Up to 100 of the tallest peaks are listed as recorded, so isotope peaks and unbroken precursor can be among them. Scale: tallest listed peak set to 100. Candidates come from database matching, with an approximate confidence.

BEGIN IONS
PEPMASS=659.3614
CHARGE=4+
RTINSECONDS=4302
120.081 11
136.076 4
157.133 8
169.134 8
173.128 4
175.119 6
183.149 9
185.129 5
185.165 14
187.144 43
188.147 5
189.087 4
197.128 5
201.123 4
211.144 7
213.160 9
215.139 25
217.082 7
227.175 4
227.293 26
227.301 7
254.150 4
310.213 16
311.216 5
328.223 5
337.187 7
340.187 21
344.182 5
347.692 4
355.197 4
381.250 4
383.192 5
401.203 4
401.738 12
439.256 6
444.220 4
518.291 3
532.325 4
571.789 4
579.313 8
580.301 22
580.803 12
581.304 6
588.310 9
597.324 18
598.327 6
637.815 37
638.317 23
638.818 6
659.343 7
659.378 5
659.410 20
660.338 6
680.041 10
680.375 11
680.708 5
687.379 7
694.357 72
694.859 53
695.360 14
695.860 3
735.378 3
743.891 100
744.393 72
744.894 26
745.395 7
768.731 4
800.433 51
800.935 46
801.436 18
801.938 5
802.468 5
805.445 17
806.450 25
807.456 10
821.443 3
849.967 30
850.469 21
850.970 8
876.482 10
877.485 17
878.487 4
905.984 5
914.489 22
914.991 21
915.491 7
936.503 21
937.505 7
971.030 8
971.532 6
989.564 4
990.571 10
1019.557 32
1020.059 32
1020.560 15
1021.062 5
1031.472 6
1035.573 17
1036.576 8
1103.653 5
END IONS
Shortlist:
* TLEGPVPLEVIVIDQNDNRPIFR 0.99
PTMs: none
Elemental formula: C118H192N32O36
Calculated mass: 2633.4177 Da
Cleavages seen: 15 of 22
Source protein: Cadherin-13 (CDH13, P55290)
Matched peaks: [(120.081, "imm. F"), (175.119, "y1"), (183.149, "internal-PL-CO"), (185.165, "internal-VI-CO"), (187.144, "a2"), (188.147, "a2 13C"), (197.128, "b2-H2O"), (211.144, "internal-PL"), (213.160, "internal-VI"), (215.139, "b2"), (254.150, "internal-GPV"), (310.213, "internal-VPL"), (311.216, "internal-VPL 13C"), (340.187, "internal-PLE"), (344.182, "b3"), (383.192, "b4-H2O"), (401.203, "b4"), (401.738, "y6++"), (439.256, "internal-VPLE"), (532.325, "y4"), (571.789, "y9-NH3++"), (579.313, "b6-H2O"), (580.301, "y9++"), (580.803, "y9++ 13C"), (581.304, "y9++ 13C2"), (597.324, "b6"), (598.327, "b6 13C"), (637.815, "y10++"), (638.317, "y10++ 13C"), (638.818, "y10++ 13C2"), (680.041, "y17+++"), (680.375, "y17+++ 13C"), (680.708, "y17+++ 13C2"), (694.357, "y11++"), (694.859, "y11++ 13C"), (695.360, "y11++ 13C2"), (695.860, "y11++ 13C3"), (735.378, "y12-NH3++"), (743.891, "y12++"), (744.393, "y12++ 13C"), (744.894, "y12++ 13C2"), (745.395, "y12++ 13C3"), (800.433, "y13++"), (800.935, "y13++ 13C"), (801.436, "y13++ 13C2"), (801.938, "y13++ 13C3"), (802.468, "y6"), (849.967, "y14++"), (850.469, "y14++ 13C"), (850.970, "y14++ 13C2"), (905.984, "y15-NH3++"), (914.489, "y15++"), (914.991, "y15++ 13C"), (915.491, "y15++ 13C2"), (936.503, "b9"), (937.505, "b9 13C"), (971.030, "y16++"), (971.532, "y16++ 13C"), (1019.557, "y17++"), (1020.059, "y17++ 13C"), (1020.560, "y17++ 13C2"), (1021.062, "y17++ 13C3"), (1035.573, "b10"), (1036.576, "b10 13C")]

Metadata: Sample species: Homo sapiens. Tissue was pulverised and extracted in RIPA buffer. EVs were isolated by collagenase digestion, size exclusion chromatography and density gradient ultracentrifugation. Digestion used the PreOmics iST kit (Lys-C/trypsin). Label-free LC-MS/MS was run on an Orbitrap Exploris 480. Protein digestion was performed with trypsin. Fragmentation: HCD; instrument: Orbitrap Exploris 480.